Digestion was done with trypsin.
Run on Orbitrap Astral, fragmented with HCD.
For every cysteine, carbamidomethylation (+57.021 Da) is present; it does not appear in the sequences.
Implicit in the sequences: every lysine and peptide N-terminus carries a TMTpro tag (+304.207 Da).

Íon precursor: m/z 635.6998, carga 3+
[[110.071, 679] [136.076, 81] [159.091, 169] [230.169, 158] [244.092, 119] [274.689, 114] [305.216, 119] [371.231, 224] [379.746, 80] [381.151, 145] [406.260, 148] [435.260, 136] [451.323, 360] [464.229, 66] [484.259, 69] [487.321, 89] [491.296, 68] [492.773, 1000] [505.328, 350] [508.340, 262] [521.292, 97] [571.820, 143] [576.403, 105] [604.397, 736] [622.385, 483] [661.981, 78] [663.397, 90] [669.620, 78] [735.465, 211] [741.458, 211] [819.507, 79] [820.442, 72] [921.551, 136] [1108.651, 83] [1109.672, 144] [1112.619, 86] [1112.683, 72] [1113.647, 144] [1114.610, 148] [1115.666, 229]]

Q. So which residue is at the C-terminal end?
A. Lysine (K).

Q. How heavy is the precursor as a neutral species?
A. By the relation M = (m/z − 1.00728) × 3, M is 1904.078 Da.

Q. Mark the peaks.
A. y1 = 451.32, y2 = 508.34, y3 = 622.39, y4 = 735.47, y5 = 921.55, b1 = 406.26, b2 = 505.33, b3 = 604.40, b4 = 741.46, b4++ = 371.23, b5++ = 435.26, b6++ = 492.77, b2-H2O = 487.32, b6-NH3++ = 484.26, a3 = 576.40, internal QD = 244.09, internal HQD = 381.15, H immonium = 110.07, W immonium = 159.09

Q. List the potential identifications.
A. TVVHQDWLNGK
Assignment confidence: very high